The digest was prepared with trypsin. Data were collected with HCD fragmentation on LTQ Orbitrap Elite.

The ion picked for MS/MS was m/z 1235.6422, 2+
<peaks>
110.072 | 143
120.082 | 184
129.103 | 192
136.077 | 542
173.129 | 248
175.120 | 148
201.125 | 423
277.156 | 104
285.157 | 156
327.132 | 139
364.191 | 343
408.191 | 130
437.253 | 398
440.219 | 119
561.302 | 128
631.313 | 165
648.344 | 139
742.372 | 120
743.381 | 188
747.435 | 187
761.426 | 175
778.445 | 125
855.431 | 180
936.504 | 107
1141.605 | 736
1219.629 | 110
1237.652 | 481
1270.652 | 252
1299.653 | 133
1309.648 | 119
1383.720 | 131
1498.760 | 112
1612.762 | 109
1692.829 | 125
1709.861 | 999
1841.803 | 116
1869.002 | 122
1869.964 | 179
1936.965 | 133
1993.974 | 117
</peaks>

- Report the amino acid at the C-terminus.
  Arginine (R).

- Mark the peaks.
  imm. H 110.072
imm. Y 136.077
a2 173.129
y1 175.120
b2 201.125
int YL 277.156
int LGN 285.157
int PND 327.132
b3 364.191
y3 437.253
int LPND 440.219
b6-NH3 631.313
b6 648.344
b7 761.426
y6 778.445
y14²⁺ 855.431
y9 1141.605
y10 1270.652
y11 1383.720
y12 1498.760
b15 1692.829
y14 1709.861
y16 1936.965
y17 1993.974

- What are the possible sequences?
  TVYLGNLPNDLEPHELLDYVR, 99%

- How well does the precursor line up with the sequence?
  The error is +6.4 ppm, given a calculated m/z of 1235.6343.

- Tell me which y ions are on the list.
  y1, y3, y6, y9, y10, y11, y12, y14, y16 and y17.

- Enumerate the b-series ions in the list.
  b2, b3, b6, b7 and b15.

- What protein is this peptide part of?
  RRM domain-containing protein (CAALFM_C602690CA, A0A1D8PPY6), residues 162 to 182.